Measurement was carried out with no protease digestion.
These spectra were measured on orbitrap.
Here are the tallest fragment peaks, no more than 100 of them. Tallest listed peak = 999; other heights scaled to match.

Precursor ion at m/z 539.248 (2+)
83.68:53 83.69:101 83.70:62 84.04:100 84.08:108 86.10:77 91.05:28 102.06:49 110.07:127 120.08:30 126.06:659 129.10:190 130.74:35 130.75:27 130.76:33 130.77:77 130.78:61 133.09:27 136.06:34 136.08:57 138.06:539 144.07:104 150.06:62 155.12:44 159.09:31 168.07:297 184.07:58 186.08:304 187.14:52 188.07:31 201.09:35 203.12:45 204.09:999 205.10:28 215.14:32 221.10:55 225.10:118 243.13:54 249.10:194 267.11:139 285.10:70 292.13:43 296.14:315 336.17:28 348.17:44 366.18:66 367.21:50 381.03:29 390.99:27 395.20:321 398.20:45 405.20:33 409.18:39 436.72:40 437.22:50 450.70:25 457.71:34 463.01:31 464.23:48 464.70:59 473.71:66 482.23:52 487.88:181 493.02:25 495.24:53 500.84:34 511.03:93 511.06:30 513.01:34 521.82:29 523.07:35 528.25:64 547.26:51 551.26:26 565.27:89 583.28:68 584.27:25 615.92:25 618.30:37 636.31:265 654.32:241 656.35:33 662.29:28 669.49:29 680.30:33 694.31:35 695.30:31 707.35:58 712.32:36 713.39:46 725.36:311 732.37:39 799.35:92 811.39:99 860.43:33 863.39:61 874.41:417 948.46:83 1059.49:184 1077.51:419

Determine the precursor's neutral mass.
(m/z − 1.00728) × 2 = 1076.481 Da.

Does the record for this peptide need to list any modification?
No, none to report.

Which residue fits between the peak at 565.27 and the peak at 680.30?
Difference 115.03, in line with aspartate (D) (residue mass 115.03).

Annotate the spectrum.
398.20,y3 +HEL
584.27,y5 +AD
712.32,y6 +Q
811.39,y7 +V
948.46,y8 +H
267.11,b2 +EH
366.18,b3 +V
565.27,b5 +QA
680.30,b6 +D
409.18,b7^2 +H
473.71,b8^2 +E
243.13,y2-H2O
694.31,y6-H2O
695.30,y6-NH3
249.10,b2-H2O
348.17,b3-H2O
547.26,b5-H2O
662.29,b6-H2O
799.35,b7-H2O
464.70,b8-H2O^2
102.06,a1
84.04,E-H2O immonium
86.10,L/I immonium
110.07,H immonium

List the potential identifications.
EHVQADHEL
Est. probability: 90%

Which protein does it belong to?
Polycomb protein SUZ12 (SUZ12, Q15022), residues 77 to 85.

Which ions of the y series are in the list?
y3, y5, y6, y7 and y8.